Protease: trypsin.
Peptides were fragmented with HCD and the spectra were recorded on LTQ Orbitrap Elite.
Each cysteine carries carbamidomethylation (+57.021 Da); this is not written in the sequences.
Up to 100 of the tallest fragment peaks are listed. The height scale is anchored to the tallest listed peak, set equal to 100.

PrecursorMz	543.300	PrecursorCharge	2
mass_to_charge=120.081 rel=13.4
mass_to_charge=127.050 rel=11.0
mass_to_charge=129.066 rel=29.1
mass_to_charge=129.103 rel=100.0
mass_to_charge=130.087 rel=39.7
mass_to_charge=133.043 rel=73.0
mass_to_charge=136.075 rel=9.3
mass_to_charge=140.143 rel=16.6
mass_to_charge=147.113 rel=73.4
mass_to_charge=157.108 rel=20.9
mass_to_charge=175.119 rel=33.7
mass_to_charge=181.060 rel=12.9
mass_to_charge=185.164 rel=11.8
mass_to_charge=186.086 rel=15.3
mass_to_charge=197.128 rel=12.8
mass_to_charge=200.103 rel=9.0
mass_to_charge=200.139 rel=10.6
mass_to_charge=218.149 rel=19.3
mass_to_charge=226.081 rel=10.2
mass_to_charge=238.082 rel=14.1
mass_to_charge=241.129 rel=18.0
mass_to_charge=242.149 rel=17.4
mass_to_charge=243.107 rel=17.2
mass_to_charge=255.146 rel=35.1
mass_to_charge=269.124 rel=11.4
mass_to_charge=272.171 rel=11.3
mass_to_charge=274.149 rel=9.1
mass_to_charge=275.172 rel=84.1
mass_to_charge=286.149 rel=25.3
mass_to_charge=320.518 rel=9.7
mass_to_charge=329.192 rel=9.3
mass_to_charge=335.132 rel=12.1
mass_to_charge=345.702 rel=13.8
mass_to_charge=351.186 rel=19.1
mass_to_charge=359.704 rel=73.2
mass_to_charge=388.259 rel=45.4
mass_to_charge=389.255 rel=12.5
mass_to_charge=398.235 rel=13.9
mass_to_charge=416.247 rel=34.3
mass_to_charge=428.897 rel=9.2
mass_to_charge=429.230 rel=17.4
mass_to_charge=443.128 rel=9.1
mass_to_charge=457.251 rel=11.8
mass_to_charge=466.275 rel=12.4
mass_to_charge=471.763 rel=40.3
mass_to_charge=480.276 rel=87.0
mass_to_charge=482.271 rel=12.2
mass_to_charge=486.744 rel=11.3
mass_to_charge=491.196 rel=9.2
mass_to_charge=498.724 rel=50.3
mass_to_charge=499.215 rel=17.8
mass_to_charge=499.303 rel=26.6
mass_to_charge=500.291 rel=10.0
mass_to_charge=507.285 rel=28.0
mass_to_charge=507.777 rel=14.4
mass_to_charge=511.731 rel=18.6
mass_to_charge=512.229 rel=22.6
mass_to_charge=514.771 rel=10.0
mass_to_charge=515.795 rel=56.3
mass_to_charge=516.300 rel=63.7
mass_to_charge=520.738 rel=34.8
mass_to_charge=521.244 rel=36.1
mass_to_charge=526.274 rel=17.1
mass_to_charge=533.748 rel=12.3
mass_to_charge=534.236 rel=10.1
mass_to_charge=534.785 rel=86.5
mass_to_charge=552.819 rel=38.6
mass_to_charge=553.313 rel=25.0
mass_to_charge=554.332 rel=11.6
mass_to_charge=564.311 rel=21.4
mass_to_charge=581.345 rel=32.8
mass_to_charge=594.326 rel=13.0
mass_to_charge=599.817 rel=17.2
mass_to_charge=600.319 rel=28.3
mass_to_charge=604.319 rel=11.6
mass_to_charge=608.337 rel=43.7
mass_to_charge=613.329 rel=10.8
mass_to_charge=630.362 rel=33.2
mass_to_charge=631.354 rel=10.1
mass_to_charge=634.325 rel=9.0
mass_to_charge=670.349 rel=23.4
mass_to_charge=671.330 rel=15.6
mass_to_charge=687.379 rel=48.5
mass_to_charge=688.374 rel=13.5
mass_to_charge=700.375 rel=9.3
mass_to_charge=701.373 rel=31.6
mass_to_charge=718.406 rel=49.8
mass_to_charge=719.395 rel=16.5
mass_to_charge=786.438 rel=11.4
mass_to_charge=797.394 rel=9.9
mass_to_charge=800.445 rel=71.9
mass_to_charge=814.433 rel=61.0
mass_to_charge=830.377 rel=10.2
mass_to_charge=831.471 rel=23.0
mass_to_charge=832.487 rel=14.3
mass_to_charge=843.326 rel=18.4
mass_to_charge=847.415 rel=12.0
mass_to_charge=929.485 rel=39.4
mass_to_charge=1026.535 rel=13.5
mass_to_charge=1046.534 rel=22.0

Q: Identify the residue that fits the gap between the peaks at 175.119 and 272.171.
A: The residue matching the gap of 97.052 is proline (P), residue mass 97.053.

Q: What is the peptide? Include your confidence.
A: REPVFANPR
Match probability: 0.90

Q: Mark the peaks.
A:
imm(F): 120.081
y1-H2O: 157.108
y1: 175.119
y2-NH3: 255.146
b2-NH3: 269.124
y2: 272.171
b2: 286.149
y4: 457.251
b4: 482.271
precursor-NH3 2+: 534.785
y5: 604.319
b6: 700.375
b7-NH3: 797.394
y7: 800.445
b7: 814.433
y8: 929.485